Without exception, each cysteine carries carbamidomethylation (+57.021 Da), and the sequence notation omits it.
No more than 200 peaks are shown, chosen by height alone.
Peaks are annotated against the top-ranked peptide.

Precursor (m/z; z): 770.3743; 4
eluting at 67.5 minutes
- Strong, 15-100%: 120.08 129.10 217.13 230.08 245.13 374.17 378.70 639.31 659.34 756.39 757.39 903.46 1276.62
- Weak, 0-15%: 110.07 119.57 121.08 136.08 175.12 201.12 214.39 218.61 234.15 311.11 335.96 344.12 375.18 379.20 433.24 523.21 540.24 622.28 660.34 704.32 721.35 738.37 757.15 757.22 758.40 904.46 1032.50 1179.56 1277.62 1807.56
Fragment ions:
ion	m/z
y2	234.15
y4	433.24
y6	659.34
y7	756.39
y7++	378.70
y8	903.46
y9	1032.50
y10	1179.56
y11	1276.62
b2	230.08
b3	344.12
b5	540.24
b6	639.31
b7	738.37
y1-H2O	129.10
b5-NH3	523.21
b6-NH3	622.28
b7-NH3	721.35
PF-CO internal	217.13
PF internal	245.13
M[Oxidation]Y internal	311.11
PFE internal	374.17
immonium F	120.08
immonium Y	136.08
immonium F isotope	121.08
PFE internal isotope	375.18
y7++ isotope	379.20
y6 isotope	660.34
y7 isotope	757.39
y7 2nd isotope	758.40
y8 isotope	904.46
y11 isotope	1277.62
Ranking:
1. DNNPVVVLENELM[Oxidation]YGVPFEFPPEAQSK (99%)
Chemical formula: C139H208N32O45S | Monoisotopic mass: 3077.4692 Da | Precursor error: -0.4 ppm | Intensity explained: 91% | Bonds covered: 13 of 26 | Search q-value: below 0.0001 | Measured neutral mass: 3077.468 Da | Order not shown by the fragments: D1-N2, P4-V5, L8-V16, P22-E23, A24-Q25, S26-K27

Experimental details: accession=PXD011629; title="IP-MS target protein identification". Protease used: trypsin. Precursors were fragmented using HCD.